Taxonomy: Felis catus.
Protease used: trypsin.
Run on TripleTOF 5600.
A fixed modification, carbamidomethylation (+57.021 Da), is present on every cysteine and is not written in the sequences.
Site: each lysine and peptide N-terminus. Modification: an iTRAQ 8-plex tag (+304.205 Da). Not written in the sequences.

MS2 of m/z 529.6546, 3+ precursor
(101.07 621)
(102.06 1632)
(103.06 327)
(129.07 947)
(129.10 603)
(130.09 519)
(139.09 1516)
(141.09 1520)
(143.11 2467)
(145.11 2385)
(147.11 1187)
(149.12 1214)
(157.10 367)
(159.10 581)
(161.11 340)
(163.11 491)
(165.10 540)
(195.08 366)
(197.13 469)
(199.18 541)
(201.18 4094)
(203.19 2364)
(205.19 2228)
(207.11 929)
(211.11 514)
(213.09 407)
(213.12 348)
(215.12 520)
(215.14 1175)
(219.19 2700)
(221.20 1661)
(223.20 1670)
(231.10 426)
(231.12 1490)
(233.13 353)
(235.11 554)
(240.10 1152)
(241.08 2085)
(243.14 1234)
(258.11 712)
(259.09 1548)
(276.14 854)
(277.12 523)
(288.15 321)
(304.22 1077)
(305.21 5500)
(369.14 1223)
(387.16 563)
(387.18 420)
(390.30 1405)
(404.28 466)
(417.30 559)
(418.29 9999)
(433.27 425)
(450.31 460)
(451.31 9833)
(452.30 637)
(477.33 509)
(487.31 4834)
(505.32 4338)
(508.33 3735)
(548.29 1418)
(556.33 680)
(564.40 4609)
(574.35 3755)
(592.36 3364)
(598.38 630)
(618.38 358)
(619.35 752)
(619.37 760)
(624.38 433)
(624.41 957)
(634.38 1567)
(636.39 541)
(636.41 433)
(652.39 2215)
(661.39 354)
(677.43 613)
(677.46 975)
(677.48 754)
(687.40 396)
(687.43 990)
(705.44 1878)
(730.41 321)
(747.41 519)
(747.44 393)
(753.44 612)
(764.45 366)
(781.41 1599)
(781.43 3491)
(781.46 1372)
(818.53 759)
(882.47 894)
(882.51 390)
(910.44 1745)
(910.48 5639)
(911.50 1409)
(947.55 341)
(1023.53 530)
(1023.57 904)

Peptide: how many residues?
Length: 8 residues.

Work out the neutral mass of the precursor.
(m/z − 1.00728) × 3 = 1585.942 Da.

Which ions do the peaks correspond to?
- 451.31: y1 +K
- 564.40: y2 +L
- 677.48: y3 +L
- 418.29: b1 +I
- 505.32: b2 +S
- 652.39: b3 +F
- 781.43: b4 +E
- 910.48: b5 +E
- 1023.57: b6 +L
- 487.31: b2-18
- 634.38: b3-18
- 390.30: a1
- 477.33: a2
- 624.41: a3
- 753.44: a4
- 305.21: cleaved tag

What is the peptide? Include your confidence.
ISFEELLK, confident, 99%
Further peaks fit a co-eluting peptide: ISSLLEEQFQQGK, 4+, precursor 529.55. Ions: y2 508.33, b3 592.36, y3 636.39, b4 705.44, y4 764.45, b5 818.53